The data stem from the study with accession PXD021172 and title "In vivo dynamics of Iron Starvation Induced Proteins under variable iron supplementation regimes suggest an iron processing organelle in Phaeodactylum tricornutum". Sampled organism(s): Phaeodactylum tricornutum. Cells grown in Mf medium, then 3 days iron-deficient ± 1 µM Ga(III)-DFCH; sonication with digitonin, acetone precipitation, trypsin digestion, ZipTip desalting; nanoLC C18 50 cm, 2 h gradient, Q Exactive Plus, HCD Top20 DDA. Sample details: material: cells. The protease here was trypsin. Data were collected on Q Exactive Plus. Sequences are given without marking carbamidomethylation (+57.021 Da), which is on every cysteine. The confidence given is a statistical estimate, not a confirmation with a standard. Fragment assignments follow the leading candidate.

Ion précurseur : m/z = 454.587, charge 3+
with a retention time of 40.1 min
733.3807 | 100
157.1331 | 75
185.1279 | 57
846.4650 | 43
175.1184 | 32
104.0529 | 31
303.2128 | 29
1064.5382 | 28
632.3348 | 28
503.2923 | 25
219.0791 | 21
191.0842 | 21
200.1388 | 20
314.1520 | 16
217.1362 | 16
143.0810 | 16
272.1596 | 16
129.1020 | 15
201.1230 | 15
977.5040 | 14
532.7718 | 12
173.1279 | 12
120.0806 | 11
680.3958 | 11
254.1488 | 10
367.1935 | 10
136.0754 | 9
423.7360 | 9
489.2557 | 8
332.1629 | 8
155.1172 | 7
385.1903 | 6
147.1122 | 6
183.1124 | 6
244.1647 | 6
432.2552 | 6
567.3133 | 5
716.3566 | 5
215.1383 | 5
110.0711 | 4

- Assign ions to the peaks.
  [(175.12, "y1 +R"), (303.21, "y2 +K"), (432.26, "y3 +E"), (503.29, "y4 +A"), (632.33, "y5 +E"), (733.38, "y6 +T"), (367.19, "y6++"), (846.47, "y7 +I"), (423.74, "y7++"), (977.50, "y8 +M"), (489.26, "y8++"), (1064.54, "y9 +S"), (532.77, "y9++"), (185.13, "b2 +IA"), (716.36, "y6-NH3"), (157.13, "a2"), (173.13, "int LS-CO"), (183.11, "int LS-H2O"), (191.08, "int SM-CO"), (201.12, "int LS"), (215.14, "int IT"), (219.08, "int SM"), (254.15, "int ALS-H2O"), (272.16, "int ALS"), (314.15, "int LSM-H2O"), (332.16, "int LSM"), (104.05, "immonium M")]

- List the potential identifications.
  - IALSMITEAEKR: 0.99